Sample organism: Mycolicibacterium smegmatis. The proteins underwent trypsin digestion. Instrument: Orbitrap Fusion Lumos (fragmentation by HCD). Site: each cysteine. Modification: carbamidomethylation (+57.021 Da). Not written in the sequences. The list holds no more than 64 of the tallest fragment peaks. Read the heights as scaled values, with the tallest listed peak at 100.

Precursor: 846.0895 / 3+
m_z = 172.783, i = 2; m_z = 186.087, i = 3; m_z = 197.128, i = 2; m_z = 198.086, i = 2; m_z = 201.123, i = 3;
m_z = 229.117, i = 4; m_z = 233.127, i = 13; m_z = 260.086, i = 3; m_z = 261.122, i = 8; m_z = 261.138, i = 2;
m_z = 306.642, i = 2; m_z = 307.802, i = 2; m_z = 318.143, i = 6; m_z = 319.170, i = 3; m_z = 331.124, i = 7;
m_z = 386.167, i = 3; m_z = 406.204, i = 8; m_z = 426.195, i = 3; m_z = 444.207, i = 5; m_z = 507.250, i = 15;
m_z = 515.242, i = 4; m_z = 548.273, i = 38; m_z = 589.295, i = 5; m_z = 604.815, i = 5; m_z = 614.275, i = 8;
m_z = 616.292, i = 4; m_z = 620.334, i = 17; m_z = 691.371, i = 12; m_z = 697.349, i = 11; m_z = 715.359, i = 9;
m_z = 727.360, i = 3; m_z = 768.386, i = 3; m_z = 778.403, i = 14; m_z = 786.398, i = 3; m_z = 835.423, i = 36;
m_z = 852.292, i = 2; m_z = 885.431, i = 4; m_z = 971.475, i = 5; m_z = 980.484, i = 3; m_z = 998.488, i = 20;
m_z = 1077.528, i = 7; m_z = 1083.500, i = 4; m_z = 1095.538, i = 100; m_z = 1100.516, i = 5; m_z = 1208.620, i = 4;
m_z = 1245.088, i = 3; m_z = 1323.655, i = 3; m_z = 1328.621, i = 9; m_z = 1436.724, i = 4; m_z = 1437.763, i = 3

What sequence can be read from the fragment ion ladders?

Precursor m/z 846.0895 at 3+ works out to 2535.247 Da neutral mass.

y series, C-terminal residue first, counted from water plus a proton (19.018):
y 319.170: +300.152 = residues left unassigned
y 406.204: +87.034 = S
y 507.250: +101.046 = T
y 620.334: +113.084 = L/I
y 691.371: +71.037 = A
y 778.403: +87.032 = S
y 835.423: +57.020 = G
y 998.488: +163.065 = Y
y 1095.538: +97.050 = P
y 1208.620: +113.082 = L/I
y 1323.655: +115.035 = D
y 1436.724: +113.069 = L/I
Subtracting the last y ion from MH+: 1099.53 = residues left unassigned

b series | from N-terminus | start H+ (1.007):
b 331.124: +330.117 = residues left unassigned
b 444.207: +113.083 = L/I
b 515.242: +71.035 = A
b 616.292: +101.050 = T
b 715.359: +99.067 = V
b 786.398: +71.039 = A
b 971.475: +185.077 = a gap consistent with A + N, or G + Q
b 1100.516: +129.041 = E
b 1328.621: +228.105 = a gap consistent with D + L/I, or E + V, or M + P, or N + N

The steps fix {330.117}LATVA{185.077}ELDLPYGSALTS{300.152}, where a mass stands for residues that they leave open. Mass does not tell L from I, so L stands for either.

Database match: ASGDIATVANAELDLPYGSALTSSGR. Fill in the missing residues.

- ASGD: calculated 330.118, observed 330.117
- NA: calculated 185.080, observed 185.077
- SGR: calculated 300.155, observed 300.152
Peptide mass: 2535.245 Da (calculated).

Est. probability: 99%
Assignments: 1095.538 -> y11 | 548.273 -> y11(2+) | 835.423 -> y9 | 998.488 -> y10 | 620.334 -> y6 | 507.250 -> y5 | 778.403 -> y8 | 233.127 -> PY-CO internal | 691.371 -> y7 | 697.349 -> b8-H2O | 1328.621 -> b14 | 715.359 -> b8 | 406.204 -> y4 | 261.122 -> PY internal | 331.124 -> b4 | 1077.528 -> y11-H2O | 318.143 -> PYG internal | 604.815 -> y12(2+) | 971.475 -> b11 | 1100.516 -> b12 | 444.207 -> b5 | 589.295 -> PYGSAL internal | 515.242 -> b6 | 1208.620 -> y12 | 616.292 -> b7 | 1083.500 -> b12-NH3 | 229.117 -> DI internal | 1436.724 -> y14 | 319.170 -> y3 | 1323.655 -> y13 | 201.123 -> TV internal | 386.167 -> ANAE internal | 786.398 -> b9 | 186.087 -> AN internal | 426.195 -> b5-H2O | 768.386 -> b9-H2O | 980.484 -> y10-H2O | 260.086 -> SGD internal | 198.086 -> b3-H2O